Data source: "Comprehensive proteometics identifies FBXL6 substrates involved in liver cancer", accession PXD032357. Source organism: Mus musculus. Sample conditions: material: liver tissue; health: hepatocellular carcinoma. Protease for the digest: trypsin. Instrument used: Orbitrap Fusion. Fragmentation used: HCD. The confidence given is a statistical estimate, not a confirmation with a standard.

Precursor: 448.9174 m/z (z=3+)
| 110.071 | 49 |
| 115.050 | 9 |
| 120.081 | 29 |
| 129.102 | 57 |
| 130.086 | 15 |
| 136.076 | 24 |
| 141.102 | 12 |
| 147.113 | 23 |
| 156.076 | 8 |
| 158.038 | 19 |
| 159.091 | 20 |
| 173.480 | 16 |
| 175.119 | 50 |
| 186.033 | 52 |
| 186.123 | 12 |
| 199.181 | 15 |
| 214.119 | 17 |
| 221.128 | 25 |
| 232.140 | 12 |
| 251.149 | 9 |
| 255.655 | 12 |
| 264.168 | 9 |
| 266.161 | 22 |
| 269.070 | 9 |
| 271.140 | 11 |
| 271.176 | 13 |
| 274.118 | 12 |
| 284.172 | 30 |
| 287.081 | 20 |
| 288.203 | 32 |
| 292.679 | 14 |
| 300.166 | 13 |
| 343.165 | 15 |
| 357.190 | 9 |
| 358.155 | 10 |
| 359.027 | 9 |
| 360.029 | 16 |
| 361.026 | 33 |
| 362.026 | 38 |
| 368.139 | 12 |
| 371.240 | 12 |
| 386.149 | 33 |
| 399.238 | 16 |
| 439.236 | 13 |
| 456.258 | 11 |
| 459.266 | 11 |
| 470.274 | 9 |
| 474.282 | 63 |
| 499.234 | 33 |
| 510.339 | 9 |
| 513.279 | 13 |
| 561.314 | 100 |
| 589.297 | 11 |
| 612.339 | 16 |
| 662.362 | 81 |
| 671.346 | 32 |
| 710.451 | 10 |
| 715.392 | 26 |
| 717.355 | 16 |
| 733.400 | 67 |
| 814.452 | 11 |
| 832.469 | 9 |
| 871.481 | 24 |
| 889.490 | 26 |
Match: VNK[GG]GVATSWLR
Confidence: near certain
PTMs: a diglycine remnant of ubiquitin on K3
Chemical formula: C59H97N19O17
Share of listed intensity explained: 43%
Backbone bonds with an ion: 9 of 10
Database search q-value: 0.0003
From protein: NADPH--cytochrome P450 reductase (Por, P37040)
Protein positions: 485-495
Order taken from the database: V1-N2
Peak annotations:
175.119: y1
288.203: y2
474.282: y3
561.314: y4
662.362: y5
733.400: y6
832.469: y7
889.490: y8
214.119: b2
456.258: b3
513.279: b4
271.176: y2-NH3
715.392: y6-H2O
814.452: y7-H2O
871.481: y8-H2O
186.123: a2
274.118: int. SW
300.166: int. K[GG]G
357.190: int. NK[GG]
399.238: int. K[GG]GV
470.274: int. K[GG]GVA
159.091: W immonium